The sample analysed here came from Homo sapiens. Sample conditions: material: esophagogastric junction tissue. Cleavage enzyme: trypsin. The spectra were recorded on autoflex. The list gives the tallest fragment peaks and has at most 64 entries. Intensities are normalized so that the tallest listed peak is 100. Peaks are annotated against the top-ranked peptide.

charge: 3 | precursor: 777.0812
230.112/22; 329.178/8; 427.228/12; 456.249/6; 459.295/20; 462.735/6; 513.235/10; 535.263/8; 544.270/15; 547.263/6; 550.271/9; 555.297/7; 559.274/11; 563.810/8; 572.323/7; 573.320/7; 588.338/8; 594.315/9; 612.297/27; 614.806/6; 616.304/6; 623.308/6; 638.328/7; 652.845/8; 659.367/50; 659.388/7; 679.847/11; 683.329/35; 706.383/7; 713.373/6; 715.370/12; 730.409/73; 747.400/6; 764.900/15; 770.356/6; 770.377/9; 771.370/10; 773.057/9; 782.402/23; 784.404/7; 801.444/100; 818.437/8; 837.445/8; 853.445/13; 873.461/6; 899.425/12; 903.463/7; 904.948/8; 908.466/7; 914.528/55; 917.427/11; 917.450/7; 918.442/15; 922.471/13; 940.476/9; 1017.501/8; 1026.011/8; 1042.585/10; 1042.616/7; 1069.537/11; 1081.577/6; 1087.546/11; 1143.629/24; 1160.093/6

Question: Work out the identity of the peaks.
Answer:
* 459.295 = y_4
* 588.338 = y_5 +E
* 659.367 = y_6 +A
* 730.409 = y_7 +A
* 801.444 = y_8 +A
* 914.528 = y_9 +L
* 1042.585 = y_10 +Q
* 1143.629 = y_11 +T
* 572.323 = y_11++
* 612.297 = b_7
* 683.329 = b_8 +A
* 782.402 = b_9 +V
* 853.445 = b_10 +A
* 940.476 = b_11 +S
* 1087.546 = b_12 +F
* 713.373 = y_7-NH3
* 784.404 = y_8-NH3
* 563.810 = y_11-NH3++
* 922.471 = b_11-H2O
* 1069.537 = b_12-H2O
* 230.112 = int(TQ)

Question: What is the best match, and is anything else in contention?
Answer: {"VAPGAESAVASFVTQLAAAEALQK": "confident"}

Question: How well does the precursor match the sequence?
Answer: The mass error is -4.6 ppm, as the calculated m/z is 777.0848.

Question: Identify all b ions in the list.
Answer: b7, b8, b9, b10, b11 and b12.